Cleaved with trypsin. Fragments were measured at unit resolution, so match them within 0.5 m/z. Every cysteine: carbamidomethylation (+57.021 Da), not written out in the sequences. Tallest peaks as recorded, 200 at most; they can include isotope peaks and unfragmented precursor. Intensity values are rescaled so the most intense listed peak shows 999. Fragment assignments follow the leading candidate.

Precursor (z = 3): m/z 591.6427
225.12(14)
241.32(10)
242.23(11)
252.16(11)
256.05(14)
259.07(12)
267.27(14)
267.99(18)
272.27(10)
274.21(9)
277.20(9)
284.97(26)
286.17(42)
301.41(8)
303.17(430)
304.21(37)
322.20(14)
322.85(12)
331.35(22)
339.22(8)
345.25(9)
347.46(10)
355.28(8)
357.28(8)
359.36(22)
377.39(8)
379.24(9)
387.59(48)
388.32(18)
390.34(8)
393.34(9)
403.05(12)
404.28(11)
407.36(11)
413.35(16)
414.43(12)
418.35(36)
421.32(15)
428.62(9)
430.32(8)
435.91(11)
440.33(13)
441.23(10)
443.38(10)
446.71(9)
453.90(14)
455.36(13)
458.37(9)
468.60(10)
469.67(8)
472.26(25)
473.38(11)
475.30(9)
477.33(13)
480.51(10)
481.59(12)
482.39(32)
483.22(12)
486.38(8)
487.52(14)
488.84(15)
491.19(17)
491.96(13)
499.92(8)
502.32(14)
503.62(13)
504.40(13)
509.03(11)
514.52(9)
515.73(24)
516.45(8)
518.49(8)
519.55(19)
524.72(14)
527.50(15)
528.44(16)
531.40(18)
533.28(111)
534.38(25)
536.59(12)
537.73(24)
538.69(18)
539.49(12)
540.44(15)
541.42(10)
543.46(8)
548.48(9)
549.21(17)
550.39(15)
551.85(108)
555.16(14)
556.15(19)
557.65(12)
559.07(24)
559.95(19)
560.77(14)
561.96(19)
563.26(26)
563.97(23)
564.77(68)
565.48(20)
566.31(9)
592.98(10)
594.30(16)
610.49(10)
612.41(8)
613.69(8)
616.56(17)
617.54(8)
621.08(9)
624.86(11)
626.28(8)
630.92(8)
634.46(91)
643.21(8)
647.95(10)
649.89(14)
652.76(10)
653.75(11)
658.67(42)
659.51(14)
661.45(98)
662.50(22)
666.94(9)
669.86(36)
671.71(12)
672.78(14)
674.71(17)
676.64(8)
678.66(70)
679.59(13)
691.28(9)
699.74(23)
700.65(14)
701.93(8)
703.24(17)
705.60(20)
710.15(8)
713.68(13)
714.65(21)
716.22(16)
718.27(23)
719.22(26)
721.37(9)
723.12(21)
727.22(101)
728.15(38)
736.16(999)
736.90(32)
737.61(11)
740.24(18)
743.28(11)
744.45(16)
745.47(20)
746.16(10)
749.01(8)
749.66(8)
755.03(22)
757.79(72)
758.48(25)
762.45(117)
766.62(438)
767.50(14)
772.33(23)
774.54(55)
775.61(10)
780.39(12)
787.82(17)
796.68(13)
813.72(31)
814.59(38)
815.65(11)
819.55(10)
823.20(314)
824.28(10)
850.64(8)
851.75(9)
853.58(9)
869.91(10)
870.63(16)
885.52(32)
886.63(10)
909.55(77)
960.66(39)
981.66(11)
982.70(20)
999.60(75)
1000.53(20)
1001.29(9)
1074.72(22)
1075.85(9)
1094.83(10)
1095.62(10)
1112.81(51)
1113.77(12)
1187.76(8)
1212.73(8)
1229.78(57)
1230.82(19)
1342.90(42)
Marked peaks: 303.17 = y2+ +QR, 418.35 = y3+ +D, 533.28 = y4+ +D, 661.45 = y5+ +K, 331.35 = y5++, 774.54 = y6+ +L, 960.66 = y8+ +GE, 1074.72 = y9+ +N, 723.12 = y12++ +QEL, 766.62 = y13++ +S, 823.20 = y14++ +L, 813.72 = b7+, 999.60 = b9+ +GE, 1112.81 = b10+ +L, 678.66 = b12++ +KD, 736.16 = b13++ +D, 727.22 = b13-H2O++, 534.38 = y4+ isotope, 662.50 = y5+ isotope, 775.61 = y6+ isotope, 1000.53 = b9+ isotope, 1075.85 = y9+ isotope, 1113.77 = b10+ isotope
Top candidate: KLSQELNGELKDDQR, confident
Modified residues: none
Precursor mass error: -0.1 ppm
Bonds covered: 10 of 14
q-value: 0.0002
Precursor neutral mass: 1771.906 Da
Stretches of unproven order: Q4-L6, G8-E9, Q14-R15